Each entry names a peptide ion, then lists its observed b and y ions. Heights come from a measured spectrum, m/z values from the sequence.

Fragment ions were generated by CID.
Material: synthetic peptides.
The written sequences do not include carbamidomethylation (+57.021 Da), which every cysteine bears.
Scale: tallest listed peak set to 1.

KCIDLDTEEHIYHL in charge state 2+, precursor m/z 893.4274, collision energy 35
{827.880, 1.00} b13^2+
{829.380, 0.35} y13^2+
{1156.527, 0.14} y9
{1354.631, 0.13} b11
{1041.500, 0.12} y8
{745.355, 0.11} b6
{1517.694, 0.11} b12
{1269.611, 0.09} y10
{682.367, 0.06} y5
{811.410, 0.06} y6
{1384.638, 0.06} y11
{432.224, 0.05} y3
{1104.488, 0.05} b9
{1497.722, 0.05} y12
{517.244, 0.04} b4
{759.351, 0.04} b12^2+
{1241.547, 0.04} b10
{269.161, 0.03} y2
{545.308, 0.03} y4
{630.328, 0.03} b5
{940.452, 0.03} y7
{621.277, 0.02} b10^2+
{677.819, 0.02} b11^2+
{749.365, 0.02} y12^2+
{975.445, 0.02} b8
{1657.753, 0.02} y13
{692.823, 0.01} y11^2+
{846.403, 0.01} b7

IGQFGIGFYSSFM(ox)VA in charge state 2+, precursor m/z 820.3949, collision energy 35
{983.499, 1.00} b9
{1024.444, 0.94} y9
{616.345, 0.93} b6
{1451.666, 0.54} b13
{657.291, 0.48} y6
{1194.550, 0.35} y11
{1070.531, 0.26} b10
{446.240, 0.20} b4
{673.367, 0.19} b7
{1304.631, 0.19} b12
{967.423, 0.17} y8
{336.159, 0.13} y3
{503.261, 0.13} b5
{570.259, 0.13} y5
{1157.563, 0.11} b11
{1137.529, 0.09} y10
{483.227, 0.07} y4
{1341.618, 0.07} y12
{299.171, 0.04} b3

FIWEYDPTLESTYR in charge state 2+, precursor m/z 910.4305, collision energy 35
{780.354, 1.00} y12^2+
{966.489, 0.96} y8
{1081.516, 0.77} y9
{1244.579, 0.69} y10
{854.372, 0.50} b6
{1373.622, 0.29} y11
{739.345, 0.28} b5
{576.282, 0.24} b4
{655.305, 0.23} y5
{526.262, 0.21} y4
{1294.599, 0.16} b10
{1165.556, 0.15} b9
{1559.701, 0.13} y12
{869.436, 0.11} y7
{447.239, 0.10} b3
{836.896, 0.07} y13^2+
{768.389, 0.06} y6
{1645.742, 0.04} b13
{439.230, 0.03} y3
{951.425, 0.03} b7
{1052.472, 0.03} b8
{1381.631, 0.03} b11
{1482.679, 0.02} b12
{338.182, 0.01} y2

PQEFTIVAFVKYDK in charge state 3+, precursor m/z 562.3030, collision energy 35
{730.395, 1.00} y12^2+
{870.472, 0.50} y7
{716.361, 0.48} b6
{769.898, 0.48} b13^2+
{799.435, 0.46} y6
{794.424, 0.37} y13^2+
{435.740, 0.31} y7^2+
{541.816, 0.31} y9^2+
{652.366, 0.29} y5
{553.298, 0.27} y4
{485.274, 0.25} y8^2+
{815.430, 0.25} b7
{400.221, 0.21} y6^2+
{425.203, 0.19} y3
{603.277, 0.17} b5
{226.119, 0.15} b2
{665.874, 0.15} y11^2+
{969.540, 0.15} y8
{355.161, 0.12} b3
{502.230, 0.12} b4
{592.340, 0.12} y10^2+
{886.467, 0.12} b8
{712.385, 0.10} b12^2+
{630.853, 0.06} b11^2+
{262.140, 0.04} y2
{1033.535, 0.04} b9
{277.153, 0.02} y4^2+
{326.687, 0.02} y5^2+
{1082.625, 0.02} y9
{1132.604, 0.02} b10

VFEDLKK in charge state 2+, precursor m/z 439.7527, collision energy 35
{632.361, 1.00} y5
{390.219, 0.29} y6^2+
{779.430, 0.28} y6
{247.144, 0.26} b2
{503.319, 0.15} y4
{388.292, 0.13} y3
{491.214, 0.07} b4
{604.298, 0.05} b5
{147.113, 0.04} y1
{366.700, 0.03} b6^2+
{376.187, 0.03} b3
{275.208, 0.02} y2
{732.393, 0.02} b6

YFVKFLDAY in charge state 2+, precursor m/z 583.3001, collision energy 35
{855.461, 1.00} y7
{984.519, 0.64} b8
{311.139, 0.45} b2
{798.455, 0.38} b6
{756.393, 0.31} y6
{913.482, 0.21} b7
{492.763, 0.18} b8^2+
{182.081, 0.17} y1
{410.207, 0.14} b3
{368.145, 0.12} y3
{253.118, 0.10} y2
{628.298, 0.08} y5
{538.302, 0.05} b4
{1002.529, 0.04} y8
{685.371, 0.03} b5
{457.245, 0.02} b7^2+
{481.229, 0.02} y4

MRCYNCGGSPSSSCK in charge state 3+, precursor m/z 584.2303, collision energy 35
{665.292, 1.00} y6
{543.699, 0.93} b9^2+
{333.150, 0.56} y6^2+
{443.162, 0.22} b6^2+
{1086.391, 0.18} b9
{471.673, 0.15} b7^2+
{752.324, 0.14} y7
{866.367, 0.14} y9
{568.240, 0.13} y5
{809.346, 0.13} y8
{376.666, 0.11} y7^2+
{725.286, 0.09} b5
{500.183, 0.08} b8^2+
{810.322, 0.08} y14^2+
{363.147, 0.07} b5^2+
{481.208, 0.07} y4
{513.703, 0.07} y10^2+
{570.724, 0.05} y11^2+
{611.243, 0.05} b4
{732.271, 0.05} y13^2+
{999.359, 0.05} b8
{394.175, 0.04} y3
{433.687, 0.04} y9^2+
{635.742, 0.04} b11^2+
{802.789, 0.04} b14^2+
{885.316, 0.04} b6
{288.149, 0.02} b2
{942.338, 0.02} b7
{307.143, 0.01} y2
{405.177, 0.01} y8^2+
{679.258, 0.01} b12^2+
{1026.398, 0.01} y10

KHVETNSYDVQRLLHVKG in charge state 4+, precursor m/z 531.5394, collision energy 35
{582.846, 1.00} y10^2+
{683.373, 0.82} b17^3+
{665.685, 0.61} y17^3+
{664.378, 0.54} y11^2+
{707.894, 0.30} y12^2+
{666.430, 0.21} y6
{494.272, 0.15} b4
{525.333, 0.15} y9^2+
{472.265, 0.13} y12^3+
{764.915, 0.13} y13^2+
{443.254, 0.12} y11^3+
{607.652, 0.12} b15^3+
{640.674, 0.12} b16^3+
{475.798, 0.09} y8^2+
{480.233, 0.09} b8^2+
{365.230, 0.07} b3
{440.262, 0.07} y4
{651.310, 0.07} b11^2+
{709.363, 0.07} b6
{815.439, 0.07} y14^2+
{355.185, 0.06} b6^2+
{510.279, 0.06} y13^3+
{619.999, 0.06} y16^3+
{842.444, 0.06} b14^2+
{204.134, 0.04} y2
{303.203, 0.04} y3
{388.900, 0.04} y10^3+
{391.856, 0.04} b10^3+
{398.701, 0.04} b7^2+
{486.576, 0.04} b12^3+
{537.746, 0.04} b9^2+
{587.280, 0.04} b10^2+
{595.320, 0.04} b5
{796.395, 0.04} b7
{222.815, 0.03} y6^3+
{237.126, 0.03} b6^3+
{266.161, 0.03} b2
{298.164, 0.03} b5^2+
{350.557, 0.03} y9^3+
{411.769, 0.03} y7^2+
{785.902, 0.03} b13^2+
{879.960, 0.03} y15^2+
{358.833, 0.01} b9^3+
{524.271, 0.01} b13^3+
{543.962, 0.01} y14^3+
{729.360, 0.01} b12^2+
{910.974, 0.01} b15^2+

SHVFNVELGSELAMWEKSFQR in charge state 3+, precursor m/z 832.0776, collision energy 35
{1135.567, 1.00} y19^2+
{1086.033, 0.99} y18^2+
{1012.499, 0.27} y17^2+
{905.943, 0.23} y15^2+
{324.167, 0.13} b3
{955.477, 0.13} y16^2+
{784.880, 0.11} y13^2+
{537.278, 0.08} y4
{665.373, 0.07} y5
{980.495, 0.07} y7
{535.767, 0.06} b10^2+
{684.346, 0.06} b6
{794.416, 0.05} y6
{585.278, 0.04} b5
{813.389, 0.04} b7
{841.422, 0.04} y14^2+
{1111.535, 0.04} y8
{648.332, 0.03} y10^2+
{756.369, 0.03} y12^2+
{926.473, 0.03} b8
{1182.572, 0.03} y9
{471.235, 0.02} b4
{556.271, 0.02} y8^2+
{591.790, 0.02} y9^2+
{712.853, 0.02} y11^2+
{850.909, 0.02} b15^2+
{983.495, 0.02} b9
{1160.557, 0.02} b20^2+
{1199.569, 0.02} b11
{450.246, 0.01} y3
{490.751, 0.01} y7^2+
{656.830, 0.01} b12^2+
{692.349, 0.01} b13^2+
{757.869, 0.01} b14^2+
{915.430, 0.01} b16^2+
{1295.656, 0.01} y10
{1312.653, 0.01} b12

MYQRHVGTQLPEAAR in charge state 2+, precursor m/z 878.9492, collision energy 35
{1178.628, 1.00} y11
{942.500, 0.74} y9
{1214.610, 0.55} b10
{543.289, 0.41} y5
{1041.569, 0.39} y10
{1440.705, 0.38} b12
{579.271, 0.36} b4
{815.398, 0.31} b6
{317.193, 0.27} y3
{656.373, 0.26} y6
{1582.779, 0.23} b14
{551.267, 0.19} b9^2+
{1101.526, 0.19} b9
{756.375, 0.17} b13^2+
{791.893, 0.17} b14^2+
{731.897, 0.16} y13^2+
{667.868, 0.11} y12^2+
{716.330, 0.11} b5
{784.431, 0.11} y7
{607.809, 0.07} b10^2+
{813.429, 0.07} y14^2+
{872.420, 0.07} b7
{885.479, 0.07} y8
{423.170, 0.06} b3
{720.856, 0.06} b12^2+
{589.817, 0.03} y11^2+
{973.467, 0.03} b8
{1511.742, 0.03} b13
{295.111, 0.02} b2
{446.236, 0.02} y4
{487.237, 0.02} b8^2+
{521.288, 0.02} y10^2+
{436.713, 0.01} b7^2+
{1311.663, 0.01} b11

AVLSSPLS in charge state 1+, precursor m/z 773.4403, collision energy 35
{316.187, 1.00} y3
{668.398, 0.78} b7
{490.251, 0.49} y5
{458.261, 0.48} b5
{603.335, 0.36} y6
{403.219, 0.30} y4
{555.314, 0.23} b6
{702.403, 0.10} y7
{371.229, 0.04} b4
{284.197, 0.03} b3